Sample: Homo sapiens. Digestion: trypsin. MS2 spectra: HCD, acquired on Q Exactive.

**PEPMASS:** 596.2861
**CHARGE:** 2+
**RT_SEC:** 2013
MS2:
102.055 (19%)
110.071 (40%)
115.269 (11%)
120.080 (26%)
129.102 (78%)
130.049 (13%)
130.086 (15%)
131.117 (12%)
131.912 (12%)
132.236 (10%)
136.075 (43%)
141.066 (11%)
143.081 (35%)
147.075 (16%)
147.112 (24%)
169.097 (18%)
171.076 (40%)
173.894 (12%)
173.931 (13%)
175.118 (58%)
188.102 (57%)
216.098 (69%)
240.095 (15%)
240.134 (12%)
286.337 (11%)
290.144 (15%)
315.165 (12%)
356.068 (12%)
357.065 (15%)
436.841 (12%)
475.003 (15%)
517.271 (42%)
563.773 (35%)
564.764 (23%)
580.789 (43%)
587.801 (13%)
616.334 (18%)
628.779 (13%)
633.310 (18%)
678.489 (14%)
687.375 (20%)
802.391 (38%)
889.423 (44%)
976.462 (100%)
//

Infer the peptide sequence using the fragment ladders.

The 2+ precursor at m/z 596.2861 corresponds to a neutral mass of 1190.558 Da.

From the C-terminus, the y series, with water plus one proton (19.018) as its origin:
y1 175.118: +156.100 = R
y2 290.144: +115.026 = D
y4 517.271: +227.127 = a gap (could be A + R, or L/I + N, or Q + V, in either order)
y5 616.334: +99.063 = V
y6 687.375: +71.041 = A
y7 802.391: +115.016 = D
y8 889.423: +87.032 = S
y9 976.462: +87.039 = S
Final y -> MH+: 215.10 = a gap (could be N + T, or Q + S, in either order)

That gives [215.10]SSDAV[227.127]DR; these steps do not settle the rest.

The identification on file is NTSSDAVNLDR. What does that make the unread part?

NT weighs 215.091, for the gap of 215.10.
NL weighs 227.127, for the gap of 227.127.
Peptide mass: 1190.553 Da (calculated).

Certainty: 0.99
What each peak is: 175.118 (y1), 188.102 (a2), 216.098 (b2), 290.144 (y2), 517.271 (y4), 616.334 (y5), 687.375 (y6), 802.391 (y7), 889.423 (y8), 976.462 (y9)